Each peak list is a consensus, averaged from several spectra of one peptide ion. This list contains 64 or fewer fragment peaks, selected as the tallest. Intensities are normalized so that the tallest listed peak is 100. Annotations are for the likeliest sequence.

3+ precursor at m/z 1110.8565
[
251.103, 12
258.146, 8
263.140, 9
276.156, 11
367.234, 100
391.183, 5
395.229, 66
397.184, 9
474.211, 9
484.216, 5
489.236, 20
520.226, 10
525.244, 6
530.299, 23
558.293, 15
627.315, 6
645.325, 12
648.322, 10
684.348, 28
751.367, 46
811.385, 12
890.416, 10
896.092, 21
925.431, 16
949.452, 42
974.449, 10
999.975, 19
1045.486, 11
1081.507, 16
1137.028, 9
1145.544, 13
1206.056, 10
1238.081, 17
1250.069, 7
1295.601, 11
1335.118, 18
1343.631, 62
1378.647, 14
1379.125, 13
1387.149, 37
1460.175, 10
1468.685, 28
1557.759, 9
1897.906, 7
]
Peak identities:
276.16	y2
391.18	y3
520.23	y4
648.32	y5
811.39	y6
974.45	y7
1045.49	y8
1557.76	y12
1897.91	y15
949.45	y15++
999.98	y16++
1081.51	y17++
1145.54	y18++
1238.08	y20++
1343.63	y22++
1387.15	y23++
1468.69	y24++
395.23	b4
558.29	b5
645.33	b6
258.15	y2-H2O
1137.03	y18-NH3++
1335.12	y22-NH3++
627.32	b6-H2O
367.23	a4
530.30	a5
251.10	int YS
397.18	int PNGQ
525.24	int PNGQQ
Top candidate: Q[-17.0265]IGIYSPNGQQYTPQDREQVAYYKEDEK (almost certain)
Chemical formula: C147H216N38O51; Monoisotopic mass: 3329.5477 Da; Share of listed intensity explained: 72%; From protein: Pyruvate dehydrogenase E1 component (aceE, P0AFG8); Residues: 535-562

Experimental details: Sample species: Escherichia coli. Dissociation method: HCD.